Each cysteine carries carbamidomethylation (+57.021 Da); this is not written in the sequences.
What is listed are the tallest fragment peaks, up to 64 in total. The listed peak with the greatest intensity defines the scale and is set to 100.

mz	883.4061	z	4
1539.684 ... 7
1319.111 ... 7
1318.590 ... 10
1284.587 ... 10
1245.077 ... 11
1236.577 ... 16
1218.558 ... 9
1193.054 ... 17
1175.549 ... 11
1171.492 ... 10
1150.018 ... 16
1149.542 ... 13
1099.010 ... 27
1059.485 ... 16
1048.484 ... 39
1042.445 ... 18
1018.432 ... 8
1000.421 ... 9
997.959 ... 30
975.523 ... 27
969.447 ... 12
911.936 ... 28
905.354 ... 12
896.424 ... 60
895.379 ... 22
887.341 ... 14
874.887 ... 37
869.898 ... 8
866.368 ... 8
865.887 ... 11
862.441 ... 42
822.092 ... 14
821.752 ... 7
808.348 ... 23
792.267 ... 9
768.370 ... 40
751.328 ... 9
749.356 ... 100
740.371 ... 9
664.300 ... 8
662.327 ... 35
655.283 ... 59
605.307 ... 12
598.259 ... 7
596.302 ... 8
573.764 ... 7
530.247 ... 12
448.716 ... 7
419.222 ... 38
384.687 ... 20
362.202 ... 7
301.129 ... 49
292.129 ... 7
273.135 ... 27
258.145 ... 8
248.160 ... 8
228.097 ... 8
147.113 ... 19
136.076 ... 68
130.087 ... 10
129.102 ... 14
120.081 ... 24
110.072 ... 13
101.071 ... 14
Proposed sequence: HYPEAGIQYSSTTTGDGRPLDIEFSGSCS[Formyl]LEK
Estimated confidence: medium
Other contenders: HYPEAGIQYSSTTTGDGRPLDIEFSGS[Formyl]CSLEK, very low
Taxon: Mus musculus
Neutral mass: 3529.595 Da
Peak annotations under the best match: {"imm(Q)": 101.071, "imm(H)": 110.072, "imm(F)": 120.081, "y1-H2O": 129.102, "y1-NH3": 130.087, "imm(Y)": 136.076, "y1": 147.113, "y2-H2O": 258.145, "a2": 273.135, "int QY": 292.129, "b2": 301.129, "b7^2": 384.687, "b8^2": 448.716, "b9^2": 530.247, "b10^2": 573.764, "int PEAGIQ": 596.302, "b5": 598.259, "b6": 655.283, "y5": 664.300, "a7": 740.371, "y6": 751.328, "b7": 768.370, "y7": 808.348, "y8": 895.379, "b8": 896.424, "y16^2": 911.936, "y17^2": 969.447, "y18^2": 997.959, "y9": 1042.445, "y19^2": 1048.484, "b9": 1059.485, "y20^2": 1099.010, "y21^2": 1149.542, "y10": 1171.492, "y22^2": 1193.054, "b23^2": 1245.077, "y11": 1284.587}

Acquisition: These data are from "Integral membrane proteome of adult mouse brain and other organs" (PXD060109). Biological source: Mus musculus. Protease: trypsin.